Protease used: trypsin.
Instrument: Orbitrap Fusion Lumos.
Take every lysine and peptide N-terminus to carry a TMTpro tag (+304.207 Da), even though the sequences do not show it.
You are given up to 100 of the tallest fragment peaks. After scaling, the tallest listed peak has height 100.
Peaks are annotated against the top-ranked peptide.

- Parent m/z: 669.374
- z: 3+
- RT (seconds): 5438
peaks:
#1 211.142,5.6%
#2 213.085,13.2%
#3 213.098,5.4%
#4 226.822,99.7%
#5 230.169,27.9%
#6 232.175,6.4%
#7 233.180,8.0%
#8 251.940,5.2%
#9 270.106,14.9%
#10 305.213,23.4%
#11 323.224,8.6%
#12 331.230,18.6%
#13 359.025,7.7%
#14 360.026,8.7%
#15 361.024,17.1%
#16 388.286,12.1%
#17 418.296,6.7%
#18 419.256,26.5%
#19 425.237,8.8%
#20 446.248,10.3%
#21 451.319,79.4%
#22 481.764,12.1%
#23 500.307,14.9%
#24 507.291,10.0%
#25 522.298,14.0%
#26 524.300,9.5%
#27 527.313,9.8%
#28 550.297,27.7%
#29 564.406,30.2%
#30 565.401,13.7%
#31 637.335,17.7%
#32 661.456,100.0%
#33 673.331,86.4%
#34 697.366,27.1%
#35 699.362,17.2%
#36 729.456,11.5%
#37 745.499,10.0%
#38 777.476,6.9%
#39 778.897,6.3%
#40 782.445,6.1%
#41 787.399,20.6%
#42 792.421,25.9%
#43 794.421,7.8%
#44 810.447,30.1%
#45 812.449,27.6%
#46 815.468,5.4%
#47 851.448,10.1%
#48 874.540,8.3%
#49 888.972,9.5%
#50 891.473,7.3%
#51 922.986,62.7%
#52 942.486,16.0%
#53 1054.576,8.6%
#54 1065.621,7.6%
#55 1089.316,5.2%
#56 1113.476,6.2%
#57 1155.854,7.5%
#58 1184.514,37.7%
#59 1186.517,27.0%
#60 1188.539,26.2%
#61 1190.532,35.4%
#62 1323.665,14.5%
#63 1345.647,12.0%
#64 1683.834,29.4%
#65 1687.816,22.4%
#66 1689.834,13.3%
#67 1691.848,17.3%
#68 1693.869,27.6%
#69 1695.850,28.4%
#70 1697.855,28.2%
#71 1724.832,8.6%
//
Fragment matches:
305.213	cleaved tag
331.230	y3(2+)
419.256	b1
451.319	y1
522.298	a2
550.297	b2
564.406	y2
661.456	y3
697.366	b3
794.421	y11(2+)
810.447	b4
1054.576	b6
1065.621	y7
1345.647	b9
What it could be: {"NMFLMLGPDPLK, carrying a sodium ion in place of a proton (+21.982 Da) at an undetermined site": "90%"}